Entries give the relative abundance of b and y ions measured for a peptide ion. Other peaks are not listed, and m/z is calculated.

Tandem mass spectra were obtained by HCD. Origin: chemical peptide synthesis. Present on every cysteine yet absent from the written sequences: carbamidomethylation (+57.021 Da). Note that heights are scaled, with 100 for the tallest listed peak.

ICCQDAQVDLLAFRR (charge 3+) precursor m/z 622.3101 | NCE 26
m/z = 274.122 h = 21 ion = b2
m/z = 388.250 h = 3 ion = y6^2
m/z = 434.153 h = 2 ion = b3
m/z = 559.327 h = 2 ion = y9^2
m/z = 594.846 h = 11 ion = y10^2
m/z = 652.359 h = 14 ion = y11^2
m/z = 716.389 h = 19 ion = y12^2
m/z = 775.494 h = 2 ion = y6
m/z = 796.404 h = 100 ion = y13^2
m/z = 876.419 h = 27 ion = y14^2

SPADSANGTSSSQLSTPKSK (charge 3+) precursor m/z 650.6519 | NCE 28
m/z = 147.113 h = 5 ion = y1
m/z = 185.092 h = 44 ion = b2
m/z = 234.145 h = 12 ion = y2
m/z = 256.129 h = 30 ion = b3
m/z = 362.240 h = 2 ion = y3
m/z = 371.156 h = 31 ion = b4
m/z = 380.732 h = 9 ion = y7^2
m/z = 444.761 h = 5 ion = y8^2
m/z = 458.188 h = 11 ion = b5
m/z = 459.293 h = 53 ion = y4
m/z = 488.277 h = 9 ion = y9^2
m/z = 529.225 h = 11 ion = b6
m/z = 531.793 h = 11 ion = y10^2
m/z = 560.340 h = 27 ion = y5
m/z = 575.309 h = 11 ion = y11^2
m/z = 625.833 h = 2 ion = y12^2
m/z = 643.268 h = 12 ion = b7
m/z = 647.372 h = 100 ion = y6
m/z = 654.344 h = 21 ion = y13^2
m/z = 700.290 h = 7 ion = b8
m/z = 711.365 h = 28 ion = y14^2
m/z = 746.884 h = 25 ion = y15^2
m/z = 760.456 h = 69 ion = y7
m/z = 790.400 h = 46 ion = y16^2
m/z = 801.337 h = 10 ion = b9
m/z = 847.913 h = 64 ion = y17^2
m/z = 883.432 h = 90 ion = y18^2
m/z = 888.369 h = 6 ion = b10
m/z = 888.515 h = 19 ion = y8
m/z = 931.958 h = 4 ion = y19^2
m/z = 1149.611 h = 12 ion = y11
m/z = 1190.492 h = 10 ion = b13
m/z = 1307.680 h = 2 ion = y13

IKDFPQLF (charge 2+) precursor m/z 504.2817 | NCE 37
m/z = 166.086 h = 100 ion = y1
m/z = 242.186 h = 11 ion = b2
m/z = 279.170 h = 25 ion = y2
m/z = 301.171 h = 6 ion = b5^2
m/z = 357.213 h = 19 ion = b3
m/z = 407.229 h = 1 ion = y3
m/z = 504.282 h = 55 ion = y4
m/z = 601.334 h = 8 ion = b5
m/z = 651.350 h = 2 ion = y5
m/z = 729.393 h = 32 ion = b6
m/z = 842.477 h = 3 ion = b7
m/z = 894.472 h = 5 ion = y7

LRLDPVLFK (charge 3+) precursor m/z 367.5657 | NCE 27
m/z = 147.113 h = 34 ion = y1
m/z = 204.136 h = 2 ion = y3^2
m/z = 249.655 h = 16 ion = b4^2
m/z = 270.192 h = 10 ion = b2
m/z = 294.181 h = 41 ion = y2
m/z = 298.182 h = 9 ion = b5^2
m/z = 302.197 h = 11 ion = y5^2
m/z = 383.277 h = 6 ion = b3
m/z = 407.265 h = 60 ion = y3
m/z = 494.303 h = 1 ion = y8^2
m/z = 498.303 h = 100 ion = b4
m/z = 506.334 h = 13 ion = y4
m/z = 595.356 h = 69 ion = b5
m/z = 603.386 h = 8 ion = y5
m/z = 694.425 h = 10 ion = b6

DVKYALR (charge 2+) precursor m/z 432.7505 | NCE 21
m/z = 175.119 h = 5 ion = y1
m/z = 215.103 h = 12 ion = b2
m/z = 288.203 h = 2 ion = y2
m/z = 325.703 h = 75 ion = y5^2
m/z = 343.198 h = 3 ion = b3
m/z = 359.240 h = 13 ion = y3
m/z = 375.237 h = 100 ion = y6^2
m/z = 506.261 h = 5 ion = b4
m/z = 522.303 h = 70 ion = y4
m/z = 577.298 h = 1 ion = b5
m/z = 650.398 h = 40 ion = y5
m/z = 690.382 h = 2 ion = b6

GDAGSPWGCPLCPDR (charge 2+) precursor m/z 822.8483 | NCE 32
m/z = 173.056 h = 1 ion = b2
m/z = 175.119 h = 27 ion = y1
m/z = 244.093 h = 6 ion = b3
m/z = 290.146 h = 2 ion = y2
m/z = 301.114 h = 6 ion = b4
m/z = 387.199 h = 42 ion = y3
m/z = 388.146 h = 9 ion = b5
m/z = 459.202 h = 2 ion = y7^2
m/z = 547.229 h = 22 ion = y4
m/z = 580.752 h = 2 ion = y9^2
m/z = 629.279 h = 61 ion = y10^2
m/z = 660.313 h = 3 ion = y5
m/z = 671.278 h = 2 ion = b7
m/z = 672.795 h = 3 ion = y11^2
m/z = 757.366 h = 93 ion = y6
m/z = 888.331 h = 3 ion = b9
m/z = 917.397 h = 23 ion = y7
m/z = 974.418 h = 100 ion = y8
m/z = 1160.498 h = 34 ion = y9
m/z = 1257.550 h = 97 ion = y10
m/z = 1344.582 h = 6 ion = y11
m/z = 1401.604 h = 2 ion = y12

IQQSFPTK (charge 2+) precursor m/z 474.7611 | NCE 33
m/z = 147.113 h = 53 ion = y1
m/z = 242.150 h = 28 ion = b2
m/z = 248.160 h = 14 ion = y2
m/z = 345.213 h = 100 ion = y3
m/z = 457.241 h = 10 ion = b4
m/z = 492.282 h = 20 ion = y4
m/z = 579.314 h = 24 ion = y5
m/z = 707.372 h = 36 ion = y6
m/z = 835.431 h = 25 ion = y7

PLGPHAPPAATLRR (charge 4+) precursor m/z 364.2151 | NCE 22
m/z = 175.119 h = 3 ion = y1
m/z = 211.144 h = 3 ion = b2
m/z = 251.642 h = 50 ion = b5^2
m/z = 287.161 h = 25 ion = b6^2
m/z = 294.515 h = 36 ion = y8^3
m/z = 318.194 h = 2 ion = y9^3
m/z = 335.687 h = 1 ion = b7^2
m/z = 344.217 h = 2 ion = y6^2
m/z = 363.881 h = 8 ion = y10^3
m/z = 365.218 h = 2 ion = b4
m/z = 392.743 h = 35 ion = y7^2
m/z = 396.232 h = 6 ion = y11^3
m/z = 415.239 h = 27 ion = y12^3
m/z = 441.269 h = 100 ion = y8^2
m/z = 452.933 h = 39 ion = y13^3
m/z = 476.788 h = 27 ion = y9^2
m/z = 502.277 h = 9 ion = b5
m/z = 545.317 h = 7 ion = y10^2
m/z = 573.314 h = 8 ion = b6
m/z = 784.479 h = 1 ion = y7

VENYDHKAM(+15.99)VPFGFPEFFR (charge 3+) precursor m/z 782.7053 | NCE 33
m/z = 175.119 h = 20 ion = y1
m/z = 229.118 h = 29 ion = b2
m/z = 322.187 h = 2 ion = y2
m/z = 343.161 h = 14 ion = b3
m/z = 348.179 h = 14 ion = y5^2
m/z = 450.224 h = 2 ion = y7^2
m/z = 469.256 h = 12 ion = y3
m/z = 479.225 h = 3 ion = b8^2
m/z = 552.743 h = 10 ion = b9^2
m/z = 572.285 h = 20 ion = y9^2
m/z = 598.298 h = 6 ion = y4
m/z = 602.277 h = 7 ion = b10^2
m/z = 695.351 h = 79 ion = y5
m/z = 758.310 h = 7 ion = b6
m/z = 794.903 h = 2 ion = y13^2
m/z = 842.420 h = 12 ion = y6
m/z = 863.432 h = 8 ion = y14^2
m/z = 886.405 h = 7 ion = b7
m/z = 899.441 h = 66 ion = y7
m/z = 939.430 h = 3 ion = b16^2
m/z = 957.442 h = 5 ion = b8
m/z = 1046.509 h = 33 ion = y8
m/z = 1059.499 h = 9 ion = y17^2
m/z = 1104.478 h = 11 ion = b9
m/z = 1143.562 h = 100 ion = y9
m/z = 1203.546 h = 10 ion = b10
m/z = 1242.631 h = 7 ion = y10

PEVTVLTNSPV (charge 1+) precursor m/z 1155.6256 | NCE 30
m/z = 215.139 h = 30 ion = y2
m/z = 227.103 h = 48 ion = b2
m/z = 326.171 h = 100 ion = b3
m/z = 416.214 h = 18 ion = y4
m/z = 427.219 h = 64 ion = b4
m/z = 526.287 h = 61 ion = b5
m/z = 639.371 h = 41 ion = b6
m/z = 740.419 h = 14 ion = b7
m/z = 854.462 h = 17 ion = b8
m/z = 941.494 h = 23 ion = b9